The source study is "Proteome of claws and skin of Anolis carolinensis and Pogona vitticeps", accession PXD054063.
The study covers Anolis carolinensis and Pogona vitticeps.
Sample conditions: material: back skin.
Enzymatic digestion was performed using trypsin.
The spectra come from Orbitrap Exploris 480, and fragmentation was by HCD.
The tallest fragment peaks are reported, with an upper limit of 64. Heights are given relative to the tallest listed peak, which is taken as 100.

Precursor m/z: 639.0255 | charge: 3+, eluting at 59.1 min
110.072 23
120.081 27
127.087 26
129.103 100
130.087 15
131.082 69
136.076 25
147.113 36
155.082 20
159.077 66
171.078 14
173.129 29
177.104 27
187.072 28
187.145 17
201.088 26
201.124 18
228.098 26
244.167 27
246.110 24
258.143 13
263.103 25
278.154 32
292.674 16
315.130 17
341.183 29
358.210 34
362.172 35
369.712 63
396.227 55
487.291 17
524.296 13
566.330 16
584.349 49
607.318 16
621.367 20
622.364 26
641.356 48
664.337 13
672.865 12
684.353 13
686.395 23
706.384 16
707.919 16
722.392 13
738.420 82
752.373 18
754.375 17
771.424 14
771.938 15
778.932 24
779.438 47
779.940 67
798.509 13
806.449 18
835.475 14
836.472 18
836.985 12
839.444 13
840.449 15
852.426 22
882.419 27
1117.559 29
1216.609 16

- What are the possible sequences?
  SASIIVKVYDTPGPPGSVK
Match probability: 99%

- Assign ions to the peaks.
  {"internal-PG-CO": 127.087, "y1-H2O": 129.103, "y1-NH3": 130.087, "a2": 131.082, "imm(Y)": 136.076, "y1": 147.113, "internal-PG": 155.082, "b2": 159.077, "internal-SI-CO": 173.129, "internal-SI": 201.124, "b3-H2O": 228.098, "b3": 246.110, "y6^2": 292.674, "b4-H2O": 341.183, "y8^2": 369.712, "y5": 487.291, "y6-H2O": 566.330, "y6": 584.349, "y7": 641.356, "y13-NH3^2": 664.337, "y13^2": 672.865, "b14-NH3^2": 706.384, "y14^2": 722.392, "y8": 738.420, "y15^2": 778.932, "b8": 798.509, "y16^2": 835.475, "y11": 1117.559, "y12": 1216.609}

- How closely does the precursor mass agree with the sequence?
  Expected m/z 639.0227; deviation +4.4 ppm.

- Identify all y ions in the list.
  y1, y5, y6, y7, y8, y11, y12, y13, y14, y15 and y16.

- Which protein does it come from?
  Titin (TTN, A0ABM5EUM0, Pogona vitticeps), residues 31602 to 31620.